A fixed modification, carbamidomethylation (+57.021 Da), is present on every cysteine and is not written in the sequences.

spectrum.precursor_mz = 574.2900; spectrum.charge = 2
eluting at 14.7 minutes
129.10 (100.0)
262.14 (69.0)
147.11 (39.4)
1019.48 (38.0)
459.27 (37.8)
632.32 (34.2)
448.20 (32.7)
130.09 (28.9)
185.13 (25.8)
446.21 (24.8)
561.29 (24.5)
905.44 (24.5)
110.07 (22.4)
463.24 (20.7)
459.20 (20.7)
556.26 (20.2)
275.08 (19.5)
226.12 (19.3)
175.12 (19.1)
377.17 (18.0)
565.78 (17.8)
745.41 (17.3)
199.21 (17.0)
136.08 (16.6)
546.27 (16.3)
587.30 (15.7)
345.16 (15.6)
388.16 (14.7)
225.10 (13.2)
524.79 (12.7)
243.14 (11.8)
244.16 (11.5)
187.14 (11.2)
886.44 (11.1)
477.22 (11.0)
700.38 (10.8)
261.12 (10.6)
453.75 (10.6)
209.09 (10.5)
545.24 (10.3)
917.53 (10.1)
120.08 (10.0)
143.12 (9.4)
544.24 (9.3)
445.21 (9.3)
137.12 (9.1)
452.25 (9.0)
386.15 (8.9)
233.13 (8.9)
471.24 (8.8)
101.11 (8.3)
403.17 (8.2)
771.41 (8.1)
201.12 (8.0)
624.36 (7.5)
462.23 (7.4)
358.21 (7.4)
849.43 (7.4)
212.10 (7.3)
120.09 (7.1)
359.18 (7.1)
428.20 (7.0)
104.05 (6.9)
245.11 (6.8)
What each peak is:
y1	147.11
y2	262.14
y3	377.17
y4	448.20
y5	561.29
y6	632.32
y7	745.41
y8	905.44
y9	1019.48
b2	243.14
b3	403.17
b5	587.30
b6	700.38
b7	771.41
b8	886.44
y1-H2O	129.10
y1-NH3	130.09
y2-NH3	245.11
b2-NH3	226.12
b3-NH3	386.15
a1	101.11
precursor-NH3^2	565.78
internal LA	185.13
internal NC	275.08
internal CLA	345.16
internal NCL	388.16
internal NCLA	459.20
Proposed sequence: KNCLALADDK [99%]
PTMs: only the fixed ones; Calculated monoisotopic mass: 1146.5703 Da; Mass error: -4.2 ppm; Intensity explained: 59%; Cleavages seen: 9 of 9; Protein match: Core histone macro-H2A.1 (MACROH2A1, O75367); Protein positions: 292-301; Residues the ladder does not order: none

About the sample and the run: The analysed material came from Homo sapiens. Conditions of this sample: strain: HEK293; material: cells; extract: total proteome; method: SILAC labelling; fraction: 12. Ions fragmented via HCD.